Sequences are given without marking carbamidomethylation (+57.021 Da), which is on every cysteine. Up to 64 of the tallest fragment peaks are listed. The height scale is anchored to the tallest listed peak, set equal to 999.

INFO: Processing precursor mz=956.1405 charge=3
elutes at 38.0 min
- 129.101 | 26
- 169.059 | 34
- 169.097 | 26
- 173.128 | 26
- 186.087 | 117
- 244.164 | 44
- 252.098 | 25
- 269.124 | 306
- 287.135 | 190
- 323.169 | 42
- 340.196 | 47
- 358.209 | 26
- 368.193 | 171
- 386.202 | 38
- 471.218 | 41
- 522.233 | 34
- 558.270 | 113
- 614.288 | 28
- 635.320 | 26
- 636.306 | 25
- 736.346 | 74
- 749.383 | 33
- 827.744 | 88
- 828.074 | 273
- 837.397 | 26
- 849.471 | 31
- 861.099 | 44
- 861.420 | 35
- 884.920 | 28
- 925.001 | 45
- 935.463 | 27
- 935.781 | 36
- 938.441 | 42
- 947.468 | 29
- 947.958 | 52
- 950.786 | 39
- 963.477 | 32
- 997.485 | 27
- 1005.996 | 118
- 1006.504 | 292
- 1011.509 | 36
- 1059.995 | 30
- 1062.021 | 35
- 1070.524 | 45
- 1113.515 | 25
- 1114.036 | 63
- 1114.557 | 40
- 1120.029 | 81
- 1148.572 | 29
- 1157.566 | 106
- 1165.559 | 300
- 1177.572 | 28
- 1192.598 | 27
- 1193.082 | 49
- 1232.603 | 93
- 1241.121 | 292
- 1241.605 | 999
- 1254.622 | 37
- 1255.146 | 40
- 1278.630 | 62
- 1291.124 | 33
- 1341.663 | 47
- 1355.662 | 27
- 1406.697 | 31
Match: GQTVPASSQPSSHSFQWLRNLPGCPK 0.90
Chemical formula: C125H192N38O38S; Calculated mass: 2865.3980 Da; Share of listed intensity explained: 33%; Bonds covered: 8 of 25; Neutral mass: 2865.400 Da; Stretches of unproven order: G1-Q2, A6-Q9, P10-L18, R19-L21, P22-C24, P25-K26
Ions assigned:
- 129.101 | 26 = y1-H2O
- 169.059 | 34 = b2-NH3
- 169.097 | 26 = unknown
- 173.128 | 26 = unknown
- 186.087 | 117 = b2
- 244.164 | 44 = y2
- 252.098 | 25 = unknown
- 269.124 | 306 = b3-H2O
- 287.135 | 190 = b3
- 323.169 | 42 = unknown
- 340.196 | 47 = unknown
- 358.209 | 26 = a4
- 368.193 | 171 = b4-H2O
- 386.202 | 38 = b4
- 471.218 | 41 = internal-PASSQ
- 522.233 | 34 = unknown
- 558.270 | 113 = y5
- 614.288 | 28 = unknown
- 635.320 | 26 = unknown
- 636.306 | 25 = unknown
- 736.346 | 74 = unknown
- 749.383 | 33 = unknown
- 827.744 | 88 = unknown
- 828.074 | 273 = unknown
- 837.397 | 26 = unknown
- 849.471 | 31 = unknown
- 861.099 | 44 = unknown
- 861.420 | 35 = unknown
- 884.920 | 28 = unknown
- 925.001 | 45 = unknown
- 935.463 | 27 = b10-H2O
- 935.781 | 36 = unknown
- 938.441 | 42 = unknown
- 947.468 | 29 = unknown
- 947.958 | 52 = unknown
- 950.786 | 39 = unknown
- 963.477 | 32 = b18++
- 997.485 | 27 = y17-NH3++
- 1005.996 | 118 = y17++
- 1006.504 | 292 = unknown
- 1011.509 | 36 = unknown
- 1059.995 | 30 = unknown
- 1062.021 | 35 = unknown
- 1070.524 | 45 = unknown
- 1113.515 | 25 = unknown
- 1114.036 | 63 = unknown
- 1114.557 | 40 = unknown
- 1120.029 | 81 = unknown
- 1148.572 | 29 = y20-NH3++
- 1157.566 | 106 = unknown
- 1165.559 | 300 = unknown
- 1177.572 | 28 = unknown
- 1192.598 | 27 = y21++
- 1193.082 | 49 = unknown
- 1232.603 | 93 = y22-NH3++
- 1241.121 | 292 = y22++
- 1241.605 | 999 = unknown
- 1254.622 | 37 = unknown
- 1255.146 | 40 = unknown
- 1278.630 | 62 = unknown
- 1291.124 | 33 = unknown
- 1341.663 | 47 = unknown
- 1355.662 | 27 = unknown
- 1406.697 | 31 = unknown

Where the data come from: The method of fragmentation was HCD. Origin: chemical peptide synthesis.